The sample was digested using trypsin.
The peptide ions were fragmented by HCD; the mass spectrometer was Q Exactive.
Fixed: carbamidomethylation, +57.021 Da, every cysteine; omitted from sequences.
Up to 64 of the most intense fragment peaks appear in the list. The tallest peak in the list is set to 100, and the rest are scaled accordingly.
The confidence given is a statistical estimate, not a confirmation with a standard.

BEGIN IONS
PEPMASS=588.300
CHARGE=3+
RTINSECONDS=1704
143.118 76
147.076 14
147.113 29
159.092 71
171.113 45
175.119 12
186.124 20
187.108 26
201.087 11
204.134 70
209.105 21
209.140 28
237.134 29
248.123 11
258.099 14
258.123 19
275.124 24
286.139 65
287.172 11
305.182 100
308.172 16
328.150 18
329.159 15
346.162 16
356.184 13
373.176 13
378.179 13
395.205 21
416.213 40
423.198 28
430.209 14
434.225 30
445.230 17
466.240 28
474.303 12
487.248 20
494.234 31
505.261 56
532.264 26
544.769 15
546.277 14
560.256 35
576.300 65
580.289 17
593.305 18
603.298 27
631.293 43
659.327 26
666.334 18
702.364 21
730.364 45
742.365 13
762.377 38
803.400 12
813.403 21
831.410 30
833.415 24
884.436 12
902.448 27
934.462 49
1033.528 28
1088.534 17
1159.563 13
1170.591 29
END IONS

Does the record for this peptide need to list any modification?
Negative.

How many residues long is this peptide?
Residues: 17.

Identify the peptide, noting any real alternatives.
VADVAHHVTAWAAETGK, 99%

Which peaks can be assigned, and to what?
y3	305.182
a2	143.118
imm W	159.092
y2	204.134
y6	576.300
b3	286.139
y5	505.261
y9	934.462
b2	171.113
b7	730.364
y4-H2O	416.213
y7	762.377
y4	434.225
y11	1170.591
y1	147.113
int HV	237.134
y10	1033.528
int HV-CO	209.140
int DVAH	423.198
y2-NH3	187.108
y8	833.415
int HH	275.124
y4-NH3++	209.105
a7	702.364
y2-H2O	186.124
y5-H2O	487.248
int AW	258.123
b6	593.305
int VAHH	445.230
int AHH	346.162
int VAH	308.172
int AWA	329.159
int TAWA	430.209
y7-NH3++	373.176
y3-H2O	287.172
int AE	201.087

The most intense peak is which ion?
At m/z 305.182 the ion is y3, which denotes the last 3 residues (TGK), charge 1+.

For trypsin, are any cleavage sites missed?
No, none.